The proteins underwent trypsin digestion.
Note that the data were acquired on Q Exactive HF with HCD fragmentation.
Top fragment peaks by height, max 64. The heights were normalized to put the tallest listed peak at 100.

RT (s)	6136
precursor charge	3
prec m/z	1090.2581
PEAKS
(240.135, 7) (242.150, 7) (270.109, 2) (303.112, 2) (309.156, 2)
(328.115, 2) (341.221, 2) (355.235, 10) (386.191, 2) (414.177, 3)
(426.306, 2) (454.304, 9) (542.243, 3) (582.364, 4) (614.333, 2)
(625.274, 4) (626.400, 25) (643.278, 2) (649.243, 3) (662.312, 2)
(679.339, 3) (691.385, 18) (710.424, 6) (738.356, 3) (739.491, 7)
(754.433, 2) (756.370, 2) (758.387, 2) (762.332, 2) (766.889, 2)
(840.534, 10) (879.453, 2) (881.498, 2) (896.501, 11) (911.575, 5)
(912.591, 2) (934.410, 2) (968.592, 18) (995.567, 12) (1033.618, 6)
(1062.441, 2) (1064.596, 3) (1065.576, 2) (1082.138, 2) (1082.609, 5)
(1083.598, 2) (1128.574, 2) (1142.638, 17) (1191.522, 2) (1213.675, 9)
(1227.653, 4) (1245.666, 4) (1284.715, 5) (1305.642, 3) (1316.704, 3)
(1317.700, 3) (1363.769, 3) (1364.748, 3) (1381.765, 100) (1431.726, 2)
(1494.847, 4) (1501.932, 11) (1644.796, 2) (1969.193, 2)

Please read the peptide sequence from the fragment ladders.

Given a precursor m/z of 1090.2581 and a charge of 3+, the neutral mass equals 3267.752 Da.

From the C-terminus, the y series, with water plus one proton (19.018) as its origin:
y? 626.400: +607.382 = residues not identified by this step
y? 739.491: +113.091 = L/I
y? 840.534: +101.043 = T
y? 911.575: +71.041 = A
y? 968.592: +57.017 = G
y? 1142.638: +174.046 = maybe S + S
y? 1213.675: +71.037 = A
y? 1284.715: +71.040 = A
y? 1381.765: +97.050 = P
y? 1494.847: +113.082 = L/I
Mass difference, last y ion to MH+: 1773.91 = residues not identified by this step

b series, reading in from the N-terminus, initial value a proton (1.007):
b? 242.150: +241.143 = a gap that could be L/I + Q
b? 355.235: +113.085 = L/I
b? 454.304: +99.069 = V
b? 582.364: +128.060 = Q
b? 710.424: +128.060 = Q
b? 896.501: +186.077 = W
b? 995.567: +99.066 = V
b? 1082.609: +87.042 = S
b? 1245.666: +163.057 = Y
b? 1316.704: +71.038 = A
b? 1431.726: +115.022 = D

Between the cleavages of b 1431.726 and y 1494.847, by the precursor mass: 343.19 = residues not identified by this step

Putting the steps together: [241.143]LVQQWVSYAD[343.19]LPAA[174.046]GATL[607.382]. This is not a full sequence. L = Leu or Ile.

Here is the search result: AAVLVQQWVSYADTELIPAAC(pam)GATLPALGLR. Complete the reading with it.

- AAV: calculated 241.143, observed 241.143
- TEL: calculated 343.174, observed 343.19
- C(pam): calculated 174.046, observed 174.046
- PALGLR: calculated 607.381, observed 607.382
Total: 3267.733 Da calculated, 3267.752 Da from the precursor.

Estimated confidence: 90%
Matched peaks:
y6 626.40
y7 739.49
y8 840.53
y9 911.58
y10 968.59
y11 1142.64
y12 1213.68
y13 1284.72
y14 1381.77
y14(2+) 691.39
y15 1494.85
b3 242.15
b4 355.24
b5 454.30
b6 582.36
b7 710.42
b8 896.50
b9 995.57
b10 1082.61
b11 1245.67
b12 1316.70
b13 1431.73
y14-17 1364.75
b10-18 1064.60
b10-17 1065.58
b11-18 1227.65
b15-17 1644.80
a5 426.31
int PAA 240.14
int AC(pam)G 303.11
int LVQ 341.22
int PAAC(pam)GA 542.24
b12+i 1317.70